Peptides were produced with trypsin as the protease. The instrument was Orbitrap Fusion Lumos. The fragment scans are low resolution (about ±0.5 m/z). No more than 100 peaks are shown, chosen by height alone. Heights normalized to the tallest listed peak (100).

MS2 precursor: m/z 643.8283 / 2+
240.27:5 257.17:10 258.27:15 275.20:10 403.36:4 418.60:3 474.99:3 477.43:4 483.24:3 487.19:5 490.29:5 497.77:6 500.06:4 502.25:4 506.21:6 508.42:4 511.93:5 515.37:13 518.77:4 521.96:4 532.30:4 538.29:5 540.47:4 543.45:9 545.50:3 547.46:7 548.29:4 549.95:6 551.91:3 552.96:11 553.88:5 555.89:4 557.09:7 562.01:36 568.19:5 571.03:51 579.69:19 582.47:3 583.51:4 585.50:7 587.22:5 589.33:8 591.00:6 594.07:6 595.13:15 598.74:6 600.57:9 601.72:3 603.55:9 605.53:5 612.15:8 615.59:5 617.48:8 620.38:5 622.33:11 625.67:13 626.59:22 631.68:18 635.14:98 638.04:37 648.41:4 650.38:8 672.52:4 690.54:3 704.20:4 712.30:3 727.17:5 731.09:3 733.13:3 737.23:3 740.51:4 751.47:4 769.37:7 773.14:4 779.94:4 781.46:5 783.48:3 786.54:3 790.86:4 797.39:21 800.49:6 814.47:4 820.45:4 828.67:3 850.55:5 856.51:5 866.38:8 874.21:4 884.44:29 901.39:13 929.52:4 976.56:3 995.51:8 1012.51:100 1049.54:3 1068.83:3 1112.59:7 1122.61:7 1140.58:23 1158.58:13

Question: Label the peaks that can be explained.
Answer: 275.20: y2; 403.36: y3; 490.29: y4; 800.49: y6; 929.52: y7; 543.45: y8++; 487.19: b4; 650.38: b5; 797.39: b6; 884.44: b7; 1012.51: b8; 1140.58: b9; 571.03: b9++; 257.17: y2-H2O; 258.27: y2-NH3; 620.38: y5-NH3; 783.48: y6-NH3; 866.38: b7-H2O; 995.51: b8-NH3; 1122.61: b9-H2O; 562.01: b9-H2O++; 622.33: a5; 1112.59: a9; 635.14: precursor-H2O++

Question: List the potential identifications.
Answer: NSREYFSKQK, 0.99

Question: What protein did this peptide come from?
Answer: thioredoxin-dependent peroxiredoxin (PRDX1, A0A6J0SYY9), residues 190 to 199.

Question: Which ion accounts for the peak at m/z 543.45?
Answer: m/z 543.45, ion y8++, the last 8 residues (REYFSKQK), charge 2+.